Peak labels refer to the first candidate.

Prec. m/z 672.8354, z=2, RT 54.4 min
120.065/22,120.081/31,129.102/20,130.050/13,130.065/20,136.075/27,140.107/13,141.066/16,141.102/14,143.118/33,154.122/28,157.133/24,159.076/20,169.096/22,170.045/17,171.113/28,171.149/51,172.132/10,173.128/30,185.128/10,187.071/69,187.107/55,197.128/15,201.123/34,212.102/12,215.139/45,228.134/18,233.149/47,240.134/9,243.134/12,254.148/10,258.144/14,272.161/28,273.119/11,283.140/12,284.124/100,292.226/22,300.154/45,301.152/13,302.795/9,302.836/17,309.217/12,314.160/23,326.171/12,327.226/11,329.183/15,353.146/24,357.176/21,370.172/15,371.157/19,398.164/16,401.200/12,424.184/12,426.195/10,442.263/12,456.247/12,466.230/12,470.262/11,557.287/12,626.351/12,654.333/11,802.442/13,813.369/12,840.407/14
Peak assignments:
  120.07 y1 +T
  233.15 y2 +L
  159.08 b2 +AS
  273.12 b3 +N
  370.17 b4 +P
  813.37 b9
  215.14 y2-H2O
  401.20 y4-H2O
  141.07 b2-H2O
  353.15 b4-NH3
  424.18 b5-NH3
Proposed sequence: ASNPADSLGLGELT
Probability correct: 85%
Elemental formula: C56H93N15O23
Precursor mass error: -0.5 ppm
Intensity explained: 17%
Backbone bonds with an ion: 6 of 13
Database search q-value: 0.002
Specificity: one end was not made by the enzyme
Order not fixed by the main ion series: A1-S2, A5-G9, L10-E12

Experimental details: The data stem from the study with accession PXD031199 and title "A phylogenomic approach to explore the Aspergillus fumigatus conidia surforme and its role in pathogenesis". Conditions of this sample: material: conidial surface peptides (trypsin shaving); medium: potato dextrose agar. The digesting enzyme was trypsin. The mass spectrometer used for acquisition was Q Exactive HF.